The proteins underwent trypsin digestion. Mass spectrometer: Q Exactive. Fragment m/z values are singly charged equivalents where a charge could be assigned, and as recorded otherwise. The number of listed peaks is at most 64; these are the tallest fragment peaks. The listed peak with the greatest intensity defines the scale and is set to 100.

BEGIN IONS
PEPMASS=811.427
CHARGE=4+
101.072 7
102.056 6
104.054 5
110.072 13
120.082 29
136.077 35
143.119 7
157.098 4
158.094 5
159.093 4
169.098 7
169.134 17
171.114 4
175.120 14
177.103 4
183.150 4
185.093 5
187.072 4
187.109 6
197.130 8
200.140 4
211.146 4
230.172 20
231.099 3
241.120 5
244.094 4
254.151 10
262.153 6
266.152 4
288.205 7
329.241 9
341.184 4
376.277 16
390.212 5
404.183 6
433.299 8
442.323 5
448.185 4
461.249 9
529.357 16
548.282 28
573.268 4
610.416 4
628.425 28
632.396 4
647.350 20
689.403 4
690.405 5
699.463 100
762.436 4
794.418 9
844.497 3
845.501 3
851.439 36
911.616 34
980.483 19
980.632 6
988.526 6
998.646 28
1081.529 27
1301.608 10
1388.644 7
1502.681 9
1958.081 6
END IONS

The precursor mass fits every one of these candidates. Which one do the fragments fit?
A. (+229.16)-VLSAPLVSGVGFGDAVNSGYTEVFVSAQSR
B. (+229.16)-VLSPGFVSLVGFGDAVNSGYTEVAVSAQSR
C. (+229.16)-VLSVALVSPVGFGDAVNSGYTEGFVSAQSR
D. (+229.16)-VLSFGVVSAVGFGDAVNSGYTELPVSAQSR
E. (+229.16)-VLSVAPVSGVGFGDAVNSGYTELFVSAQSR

Answer C: (+229.16)-VLSVALVSPVGFGDAVNSGYTEGFVSAQSR. Count of matched b and y ions: 10 for A, 9 for B, 20 for C, 9 for D and 12 for E.

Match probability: 0.99
Fragment ions: {"b5": 699.463, "y8": 851.439, "immonium Y": 136.077, "b7": 911.616, "immonium F": 120.082, "y5": 548.282, "b8": 998.646, "b4": 628.425, "y10": 1081.529, "y6": 647.350, "whole tag": 230.172, "y9": 980.483, "int. PV-CO": 169.134, "b3": 529.357, "y1": 175.120, "int. PVG": 254.151, "y12": 1301.608, "y4": 461.249, "y14": 1502.681, "y7": 794.418, "b1": 329.241, "int. PV": 197.130, "int. SV-H2O": 169.098, "immonium Q": 101.072, "y13": 1388.644, "int. VA-CO": 143.119, "immonium E": 102.056, "b8-H2O": 980.632, "int. SV": 187.109, "y2": 262.153, "y3": 390.212, "y1-NH3": 158.094, "b2": 442.323, "int. SP": 185.093, "int. SPVG": 341.184, "b4-H2O": 610.416, "int. GDA": 244.094, "int. VG": 157.098, "int. PVGFGD": 573.268, "int. VA": 171.114, "int. DA": 187.072, "int. TE": 231.099}